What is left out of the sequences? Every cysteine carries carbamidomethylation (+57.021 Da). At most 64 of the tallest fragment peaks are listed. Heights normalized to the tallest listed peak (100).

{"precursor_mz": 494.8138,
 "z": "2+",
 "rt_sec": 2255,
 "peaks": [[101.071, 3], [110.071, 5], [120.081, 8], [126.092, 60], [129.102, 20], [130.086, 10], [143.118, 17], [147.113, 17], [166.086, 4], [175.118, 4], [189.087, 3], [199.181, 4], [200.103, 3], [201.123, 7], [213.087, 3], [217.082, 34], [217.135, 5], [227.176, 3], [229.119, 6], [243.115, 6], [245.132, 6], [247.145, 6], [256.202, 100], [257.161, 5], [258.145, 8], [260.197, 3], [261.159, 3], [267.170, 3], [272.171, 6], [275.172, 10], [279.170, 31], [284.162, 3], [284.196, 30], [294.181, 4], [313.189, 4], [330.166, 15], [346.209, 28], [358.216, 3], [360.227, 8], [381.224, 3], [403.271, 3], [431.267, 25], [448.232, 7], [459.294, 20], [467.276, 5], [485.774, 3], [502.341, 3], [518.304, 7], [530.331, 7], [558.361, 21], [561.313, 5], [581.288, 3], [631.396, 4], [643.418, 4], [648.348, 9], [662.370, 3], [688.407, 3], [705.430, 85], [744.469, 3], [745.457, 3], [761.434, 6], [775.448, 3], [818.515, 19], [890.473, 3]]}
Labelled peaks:
147.113 → y1
275.172 → y2
346.209 → y3
459.294 → y4
558.361 → y5
705.430 → y6
818.515 → y7
284.196 → b2
431.267 → b3
530.331 → b4
643.418 → b5
129.102 → y1-18
130.086 → y1-17
258.145 → y2-17
688.407 → y6-17
267.170 → b2-17
257.161 → b4-17^2+
143.118 → a1
256.202 → a2
403.271 → a3
502.341 → a4
200.103 → int. AQ
247.145 → int. FV
261.159 → int. LF
313.189 → int. IAQ
360.227 → int. LFV
101.071 → immonium Q
120.081 → immonium F
Proposed sequence: (ac)-KLFVIAQK (leaning, 80%) / K(ac)LFVIAQK (doubtful, 10%)
The site of the modification is ambiguous.

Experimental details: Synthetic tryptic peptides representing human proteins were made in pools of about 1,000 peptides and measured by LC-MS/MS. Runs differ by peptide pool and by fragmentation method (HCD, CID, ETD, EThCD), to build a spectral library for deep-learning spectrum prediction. Recorded for this sample: run type: standard; material: synthetic tryptic peptide pool. Instrument used: Orbitrap Fusion ETD. Fragmentation used: HCD. The peptides are synthetic standards.